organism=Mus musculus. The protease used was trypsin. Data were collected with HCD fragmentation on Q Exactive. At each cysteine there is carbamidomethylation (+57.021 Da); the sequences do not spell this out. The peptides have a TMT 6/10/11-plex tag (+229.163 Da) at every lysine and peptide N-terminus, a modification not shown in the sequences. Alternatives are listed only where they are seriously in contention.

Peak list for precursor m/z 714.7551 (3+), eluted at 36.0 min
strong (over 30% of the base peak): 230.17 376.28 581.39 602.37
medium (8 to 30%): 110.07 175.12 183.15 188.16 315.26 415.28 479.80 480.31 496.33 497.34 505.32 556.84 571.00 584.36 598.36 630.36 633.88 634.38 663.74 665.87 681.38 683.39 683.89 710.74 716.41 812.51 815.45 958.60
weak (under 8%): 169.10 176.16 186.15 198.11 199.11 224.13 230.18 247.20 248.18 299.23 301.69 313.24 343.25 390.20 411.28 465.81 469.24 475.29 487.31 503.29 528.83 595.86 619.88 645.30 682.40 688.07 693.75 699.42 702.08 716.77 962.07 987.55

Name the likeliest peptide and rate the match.
IKEEPGM[Oxidation]APIPEK
Confidence: firm, 99%
Other contenders: n/a

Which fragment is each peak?
230.17 tag ion; 602.37 y3; 376.28 y1; 556.84 b6++; 630.36 b7++; 415.28 b3++; 479.80 b4++; 584.36 y3-H2O; 505.32 y2; 812.51 y5; 958.60 b4; 315.26 a1; 665.87 b8++; 487.31 y2-H2O; 343.25 b1; 301.69 y3++

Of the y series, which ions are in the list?
y1, y2, y3 and y5.

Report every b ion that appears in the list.
b1, b3, b4, b6, b7 and b8.